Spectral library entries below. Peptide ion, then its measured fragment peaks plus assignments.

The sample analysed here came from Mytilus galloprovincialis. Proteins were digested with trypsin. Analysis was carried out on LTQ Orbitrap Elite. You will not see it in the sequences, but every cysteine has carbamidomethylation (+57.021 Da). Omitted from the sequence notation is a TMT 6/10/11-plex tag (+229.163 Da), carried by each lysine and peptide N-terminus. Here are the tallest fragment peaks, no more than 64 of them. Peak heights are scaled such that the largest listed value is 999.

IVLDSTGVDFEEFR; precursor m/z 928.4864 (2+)
120.081	108	immonium F
162.999	77	?
175.052	83	?
195.948	96	?
196.551	78	?
225.689	80	?
230.170	723	tag ion
252.957	98	?
253.242	413	?
257.255	467	?
261.268	396	?
262.192	127	?
269.847	75	?
277.644	93	?
293.987	88	?
315.259	424	a1+
322.187	206	y2+
343.254	377	b1+
345.798	87	?
349.230	366	?
358.513	85	?
379.594	84	?
382.862	91	?
395.689	94	?
403.304	116	?
423.657	89	?
439.576	92	?
442.323	172	b2+
461.460	92	?
478.269	87	?
484.633	129	?
554.991	95	?
555.405	102	b3+
597.285	94	?
615.417	107	?
640.416	100	?
648.536	102	?
670.433	197	b4+
727.338	756	y5+
738.370	100	?
804.475	111	?
852.808	139	?
855.741	117	?
896.402	118	?
915.534	206	b7+
1085.186	131	?
1129.621	254	b9+
1144.689	155	?
1186.538	896	y10+
1248.705	217	?
1373.510	160	?
1412.311	142	?
1414.647	233	y12+
1422.244	150	?
1451.181	141	?
1514.708	410	?
1524.474	173	?
1552.553	143	?
1698.835	476	?
1699.825	999	?
1783.370	192	?
1790.061	201	?
1795.447	177	?
1850.310	165	?
Probability: 0.99

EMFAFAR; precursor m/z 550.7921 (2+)
104.053	34	immonium M
112.086	53	immonium R-NH3
114.066	40	?
115.086	69	?
116.070	67	?
120.081	676	immonium F
136.075	32	?
158.092	164	y1-NH3+
175.119	470	y1+
176.159	49	?
188.159	60	?
191.118	111	FA-CO internal
219.112	96	FA internal
229.129	152	y2-NH3+
230.170	315	tag ion
246.155	62	y2+
251.121	52	MF-CO internal
251.247	836	?
257.255	838	?
259.261	41	?
259.274	885	?
279.116	71	MF internal
331.217	101	a1+
333.130	44	?
350.153	76	MFA internal
359.213	194	b1+
376.197	79	y3-NH3+
376.274	41	?
378.734	30	?
381.130	33	?
393.224	28	y3+
447.233	27	y4-NH3+
462.258	58	a2+
463.845	28	?
464.260	82	y4+
466.299	36	?
490.253	379	b2+
523.342	67	?
537.424	35	?
568.299	26	?
580.973	34	?
581.246	26	?
594.303	27	y5-NH3+
609.327	91	a3+
611.328	104	y5+
637.320	678	b3+
640.514	33	?
680.368	112	a4+
708.358	850	b4+
742.370	291	y6+
761.793	32	?
761.990	31	?
800.048	34	?
827.428	128	a5+
855.427	197	b5+
871.410	88	?
888.483	36	?
925.417	34	?
926.430	106	?
931.939	37	?
942.449	206	?
943.449	999	?
945.454	330	?
1055.626	37	?
Probability: 0.99